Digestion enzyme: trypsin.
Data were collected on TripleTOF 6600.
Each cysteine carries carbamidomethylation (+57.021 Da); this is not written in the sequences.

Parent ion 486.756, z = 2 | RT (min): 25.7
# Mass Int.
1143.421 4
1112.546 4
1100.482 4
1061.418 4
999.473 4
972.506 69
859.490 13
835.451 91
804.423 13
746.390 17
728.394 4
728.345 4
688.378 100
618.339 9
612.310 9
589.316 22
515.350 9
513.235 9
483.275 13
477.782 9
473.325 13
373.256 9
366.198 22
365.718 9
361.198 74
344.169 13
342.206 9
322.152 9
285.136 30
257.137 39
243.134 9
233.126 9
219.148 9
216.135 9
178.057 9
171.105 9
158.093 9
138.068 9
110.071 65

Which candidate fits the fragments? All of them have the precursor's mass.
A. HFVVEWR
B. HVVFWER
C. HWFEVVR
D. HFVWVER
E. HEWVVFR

Select A (HFVVEWR). The number of matched b and y ions is 7 for A, 2 for B, 2 for C, 4 for D and 1 for E.

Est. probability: 0.99
Fragment assignments: y5 688.378, y6 835.451, y2 361.198, parent 972.506, Imm-H 110.071, a2 257.137, b2 285.136, b3-H2O 366.198, y4 589.316, y2-NH3 344.169, b4 483.275, y1-NH3 158.093, b5 612.310